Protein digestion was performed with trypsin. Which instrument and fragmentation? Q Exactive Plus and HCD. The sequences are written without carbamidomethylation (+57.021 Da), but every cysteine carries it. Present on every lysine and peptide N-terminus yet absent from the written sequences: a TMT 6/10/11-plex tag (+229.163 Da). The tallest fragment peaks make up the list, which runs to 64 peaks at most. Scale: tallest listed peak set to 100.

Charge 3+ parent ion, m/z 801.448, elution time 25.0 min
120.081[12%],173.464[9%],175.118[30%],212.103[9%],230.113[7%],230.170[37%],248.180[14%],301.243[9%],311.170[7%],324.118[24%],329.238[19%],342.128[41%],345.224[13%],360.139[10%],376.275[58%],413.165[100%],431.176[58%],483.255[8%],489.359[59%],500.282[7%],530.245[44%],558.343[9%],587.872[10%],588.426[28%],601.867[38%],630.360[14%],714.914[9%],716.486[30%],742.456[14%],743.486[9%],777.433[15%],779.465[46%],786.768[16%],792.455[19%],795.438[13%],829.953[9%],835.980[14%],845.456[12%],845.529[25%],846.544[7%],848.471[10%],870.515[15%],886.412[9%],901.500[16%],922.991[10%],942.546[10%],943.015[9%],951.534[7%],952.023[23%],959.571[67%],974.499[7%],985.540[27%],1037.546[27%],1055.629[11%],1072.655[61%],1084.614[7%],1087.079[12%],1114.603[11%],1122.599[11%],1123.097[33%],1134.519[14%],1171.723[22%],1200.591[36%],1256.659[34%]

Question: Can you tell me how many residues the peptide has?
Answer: It has 16 residues.

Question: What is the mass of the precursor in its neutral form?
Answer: 2401.322 Da [(m/z − 1.00728) × 3].

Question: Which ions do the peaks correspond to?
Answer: 175.118: y1 | 500.282: y4 | 974.499: y8 | 1200.591: y10 | 829.953: y12^2 | 922.991: y13^2 | 1037.546: y15^2 | 329.238: b1 | 558.343: b3 | 601.867: b6^2 | 714.914: b8^2 | 835.980: b10^2 | 901.500: b11^2 | 952.023: b12^2 | 1114.603: b15^2 | 483.255: y4-17 | 943.015: b12-18^2 | 301.243: a1 | 795.438: p-18^3 | 230.170: intact tag

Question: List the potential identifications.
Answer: VTQWTKPEELMTPVER [fairly confident]

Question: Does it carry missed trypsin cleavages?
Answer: It has none.